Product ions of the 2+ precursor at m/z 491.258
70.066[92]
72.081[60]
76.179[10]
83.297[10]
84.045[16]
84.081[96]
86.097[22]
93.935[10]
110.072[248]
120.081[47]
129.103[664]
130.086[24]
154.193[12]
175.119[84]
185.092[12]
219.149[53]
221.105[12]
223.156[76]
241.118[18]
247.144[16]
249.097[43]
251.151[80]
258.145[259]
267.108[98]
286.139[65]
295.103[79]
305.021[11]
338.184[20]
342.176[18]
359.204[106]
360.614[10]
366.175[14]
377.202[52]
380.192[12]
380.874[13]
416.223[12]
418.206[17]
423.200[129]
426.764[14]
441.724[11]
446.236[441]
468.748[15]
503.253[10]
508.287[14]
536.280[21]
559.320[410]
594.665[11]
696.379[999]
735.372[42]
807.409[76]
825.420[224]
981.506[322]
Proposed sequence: [Carbamidomethyl]-VEHISPSR
Reliability: 70%
Other possibilities: none found
Measured neutral mass: 980.501 Da
Annotation:
y6	696.379
a1	129.103
y4	446.236
y5	559.320
precursor	981.506
a2	258.145
immonium H	110.072
y7	825.420
b3	423.200
y3	359.204
int. EH	267.108
immonium P	70.066
y1	175.119
int. HI	251.151
int. HI-CO	223.156
b7	807.409
b2	286.139
immonium V	72.081
int. EH-H2O	249.097
immonium L/I	86.097
b4	536.280
int. HIS	338.184
y3-NH3	342.176
immonium E-H2O	84.045
a4	508.287
int. SP	185.092
int. EHI	380.192

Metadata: Sample: Verticillium dahliae JR2. Sample conditions: strain: JR2; material: mycelium; medium: simulated xylem medium; time: 2 days; extract: GFP pull-down eluate. Digestion enzyme: trypsin. For these measurements the instrument was Q Exactive HF. The software merged each recognised isotope cluster into one peak at charge 1.